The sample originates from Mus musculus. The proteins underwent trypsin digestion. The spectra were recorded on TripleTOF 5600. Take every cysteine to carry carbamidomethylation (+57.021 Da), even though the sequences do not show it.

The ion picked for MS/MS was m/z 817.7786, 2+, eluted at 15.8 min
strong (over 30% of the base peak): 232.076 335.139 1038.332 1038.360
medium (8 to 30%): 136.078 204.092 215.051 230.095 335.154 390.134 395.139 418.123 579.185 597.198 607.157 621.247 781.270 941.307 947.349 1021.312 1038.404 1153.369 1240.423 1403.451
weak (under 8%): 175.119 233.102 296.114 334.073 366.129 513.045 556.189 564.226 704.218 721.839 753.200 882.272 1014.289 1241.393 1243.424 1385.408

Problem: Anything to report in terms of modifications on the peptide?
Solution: None to report.

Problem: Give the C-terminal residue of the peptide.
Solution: It is arginine (R).

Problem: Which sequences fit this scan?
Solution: ACYSDPCCGNDCR (prob. 99%)

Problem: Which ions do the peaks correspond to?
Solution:
y1 175.119
y2 335.154
y4 564.226
y5 621.247
y6 781.270
y7 941.307
y8 1038.360
y9 1153.369
y10 1240.423
y11 1403.451
b2 232.076
b3 395.139
b5 597.198
y8-NH3 1021.312
b5-H2O 579.185
internal YSD 366.129
internal PCC 418.123
internal PCCGND 704.218
Y immonium 136.078

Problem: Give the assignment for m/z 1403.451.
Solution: The ion observed at m/z 1403.451 is y11. It represents the last 11 residues (YSDPCCGNDCR), charge 1+.

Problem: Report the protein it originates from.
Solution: Adam6 protein (Adam6a, Q32NZ3), residues 439 to 451 (other genes whose proteins hold it: 1).